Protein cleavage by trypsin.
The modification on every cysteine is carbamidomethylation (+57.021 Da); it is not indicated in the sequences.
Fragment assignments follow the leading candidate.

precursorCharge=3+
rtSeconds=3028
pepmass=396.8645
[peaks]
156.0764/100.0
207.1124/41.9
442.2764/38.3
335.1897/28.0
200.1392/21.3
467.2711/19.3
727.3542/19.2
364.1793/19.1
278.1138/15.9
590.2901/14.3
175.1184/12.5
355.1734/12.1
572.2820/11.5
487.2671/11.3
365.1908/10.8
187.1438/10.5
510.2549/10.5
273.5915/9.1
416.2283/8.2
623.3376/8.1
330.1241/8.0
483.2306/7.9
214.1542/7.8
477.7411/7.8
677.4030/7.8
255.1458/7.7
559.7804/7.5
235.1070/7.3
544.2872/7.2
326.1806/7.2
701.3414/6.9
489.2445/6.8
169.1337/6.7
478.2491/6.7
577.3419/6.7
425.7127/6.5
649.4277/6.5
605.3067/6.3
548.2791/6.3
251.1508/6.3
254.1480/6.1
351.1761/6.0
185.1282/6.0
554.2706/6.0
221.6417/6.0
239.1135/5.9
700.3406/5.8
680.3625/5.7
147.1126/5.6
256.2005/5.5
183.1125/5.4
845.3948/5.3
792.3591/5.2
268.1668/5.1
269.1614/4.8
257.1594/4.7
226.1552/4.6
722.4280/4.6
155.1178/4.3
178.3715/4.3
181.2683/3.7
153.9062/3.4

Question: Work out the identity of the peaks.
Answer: 156.0764: y1; 207.1124: a2; 235.1070: b2; 255.1458: y2; 326.1806: y3; 355.1734: y6-H2O++; 364.1793: y6++; 365.1908: NIH internal; 477.7411: y8++; 489.2445: y4; 572.2820: y5-H2O; 590.2901: y5; 700.3406: b6; 727.3542: y6; 845.3948: b7-H2O

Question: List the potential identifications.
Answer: AYNIHTYAVH
Estimated probability: 0.99